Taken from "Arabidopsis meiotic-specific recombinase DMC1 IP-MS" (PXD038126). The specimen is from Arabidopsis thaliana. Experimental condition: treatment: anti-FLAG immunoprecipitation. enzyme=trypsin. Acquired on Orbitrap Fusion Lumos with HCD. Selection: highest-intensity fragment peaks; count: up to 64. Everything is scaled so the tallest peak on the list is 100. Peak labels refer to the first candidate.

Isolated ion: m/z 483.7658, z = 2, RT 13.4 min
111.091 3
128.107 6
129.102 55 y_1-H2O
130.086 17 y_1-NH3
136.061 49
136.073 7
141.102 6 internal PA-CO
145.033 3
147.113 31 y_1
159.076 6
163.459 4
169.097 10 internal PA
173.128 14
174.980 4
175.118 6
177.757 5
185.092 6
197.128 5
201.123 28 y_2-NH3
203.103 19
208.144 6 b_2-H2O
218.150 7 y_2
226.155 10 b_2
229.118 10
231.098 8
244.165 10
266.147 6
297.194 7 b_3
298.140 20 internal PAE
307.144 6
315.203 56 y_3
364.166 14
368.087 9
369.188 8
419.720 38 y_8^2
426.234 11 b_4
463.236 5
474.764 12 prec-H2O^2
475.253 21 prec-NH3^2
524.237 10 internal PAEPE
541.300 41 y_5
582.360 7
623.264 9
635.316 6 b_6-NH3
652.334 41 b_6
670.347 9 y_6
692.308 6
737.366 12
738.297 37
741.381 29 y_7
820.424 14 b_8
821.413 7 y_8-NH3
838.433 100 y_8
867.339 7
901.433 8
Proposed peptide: KPAEPEPAK - 0.99
Modifications: none | Elemental formula: C43H71N11O14 | Theoretical neutral mass: 965.5182 Da | Observed mass: 965.517 Da | Stretches of unproven order: P5-E6
Probable co-eluting peptide: TEDC[+57.0215]VGC[+57.0215]K/2 at m/z 484.69, with b_2 231.098, y_2 307.144, y_3 364.166, y_4 463.236, y_5 623.264, y_6 738.297, y_7 867.339